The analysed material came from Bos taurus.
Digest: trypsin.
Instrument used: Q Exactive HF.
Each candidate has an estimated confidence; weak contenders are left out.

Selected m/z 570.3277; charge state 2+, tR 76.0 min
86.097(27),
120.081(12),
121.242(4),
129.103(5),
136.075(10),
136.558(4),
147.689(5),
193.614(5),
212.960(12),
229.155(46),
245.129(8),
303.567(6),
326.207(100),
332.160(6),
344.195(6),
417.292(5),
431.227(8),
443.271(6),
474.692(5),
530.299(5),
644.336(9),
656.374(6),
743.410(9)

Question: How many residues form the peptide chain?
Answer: Its length is 11 residues.

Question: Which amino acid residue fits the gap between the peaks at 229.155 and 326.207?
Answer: The distance between the peaks is 97.052, which fits the residue mass of proline (P), 97.053.

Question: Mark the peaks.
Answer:
imm(L/I)	86.10
imm(F)	120.08
y2	229.16
int. PF	245.13
y3	326.21
b3	332.16
int. PFV	344.20
b4	431.23
b5	530.30
b6	644.34
int. PFVVNV	656.37
b7	743.41

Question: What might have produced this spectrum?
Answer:
  SPFVVNVAPPL (confident)

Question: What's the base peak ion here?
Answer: What appears at m/z 326.207 is y3, namely the last 3 residues (PPL), charge 1+.

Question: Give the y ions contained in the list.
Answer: y2 and y3.